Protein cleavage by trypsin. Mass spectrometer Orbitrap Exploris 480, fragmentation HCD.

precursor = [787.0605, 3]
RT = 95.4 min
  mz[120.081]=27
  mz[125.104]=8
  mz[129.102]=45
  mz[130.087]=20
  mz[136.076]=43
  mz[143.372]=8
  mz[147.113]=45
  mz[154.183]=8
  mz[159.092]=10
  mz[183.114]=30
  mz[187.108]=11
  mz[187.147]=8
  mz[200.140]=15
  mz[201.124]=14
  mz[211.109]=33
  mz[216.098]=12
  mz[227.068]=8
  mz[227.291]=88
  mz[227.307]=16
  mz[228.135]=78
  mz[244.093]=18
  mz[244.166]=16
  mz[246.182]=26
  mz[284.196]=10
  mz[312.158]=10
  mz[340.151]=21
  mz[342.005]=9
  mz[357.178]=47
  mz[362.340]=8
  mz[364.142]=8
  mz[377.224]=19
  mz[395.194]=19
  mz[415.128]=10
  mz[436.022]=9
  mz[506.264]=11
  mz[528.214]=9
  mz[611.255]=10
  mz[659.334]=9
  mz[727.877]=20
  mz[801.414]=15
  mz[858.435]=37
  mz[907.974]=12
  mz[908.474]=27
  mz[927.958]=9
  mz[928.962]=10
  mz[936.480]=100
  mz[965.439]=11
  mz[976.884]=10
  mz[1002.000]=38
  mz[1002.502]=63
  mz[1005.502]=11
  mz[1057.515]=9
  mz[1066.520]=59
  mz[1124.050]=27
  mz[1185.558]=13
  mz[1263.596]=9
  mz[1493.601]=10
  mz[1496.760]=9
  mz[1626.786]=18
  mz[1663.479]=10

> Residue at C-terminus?
K (lysine).

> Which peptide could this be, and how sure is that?
- LNEMGVNFLRPANYYAEMVK, 0.99

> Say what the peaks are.
F immonium at 120.081, y1-H2O at 129.102, y1-NH3 at 130.087, Y immonium at 136.076, y1 at 147.113, a2 at 200.140, b2-NH3 at 211.109, NE-CO internal at 216.098, b2 at 228.135, NE internal at 244.093, y2 at 246.182, b3-NH3 at 340.151, b3 at 357.178, y3 at 377.224, y4 at 506.264, b5-NH3 at 528.214, y12^2 at 727.877, y13^2 at 801.414, y14^2 at 858.435, y15^2 at 907.974, y16^2 at 936.480, y17^2 at 1002.000, y17^2 isotope at 1002.502, y18^2 at 1066.520, y10 at 1185.558

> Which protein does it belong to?
Probable rRNA-processing protein EBP2 homolog (EBP2, Q9LUJ5), residues 112 to 131; the same sequence is also encoded elsewhere (other genes: 1).

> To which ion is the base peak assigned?
m/z: 936.480 | Ion: y16^2 | Description: the last 16 residues (GVNFLRPANYYAEMVK), charge 2+

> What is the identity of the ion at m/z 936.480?
That's y16^2 at m/z 936.480, in other words the last 16 residues (GVNFLRPANYYAEMVK), charge 2+.